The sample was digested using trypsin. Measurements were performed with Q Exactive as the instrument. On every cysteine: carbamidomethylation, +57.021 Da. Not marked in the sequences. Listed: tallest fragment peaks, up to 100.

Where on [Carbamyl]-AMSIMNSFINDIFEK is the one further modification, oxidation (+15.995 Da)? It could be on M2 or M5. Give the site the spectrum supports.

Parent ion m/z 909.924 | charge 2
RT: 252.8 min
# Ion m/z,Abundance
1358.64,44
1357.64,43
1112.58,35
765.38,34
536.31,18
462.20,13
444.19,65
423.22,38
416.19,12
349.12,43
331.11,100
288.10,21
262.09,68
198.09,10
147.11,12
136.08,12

Assigned site M2: [Carbamyl]-AM[Oxidation]SIMNSFINDIFEK. What is seen for b(2) at 262.09, b(3) at 349.12 and y(11) at 1357.64 fits M2 and does not fit M5.

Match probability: 0.90
Annotated peaks: 147.11 y(1) | 423.22 y(3) | 536.31 y(4) | 765.38 y(6) | 1357.64 y(11) | 262.09 b(2) | 349.12 b(3) | 462.20 b(4) | 331.11 b(3)-H2O | 444.19 b(4)-H2O | 1358.64 y(11) M+1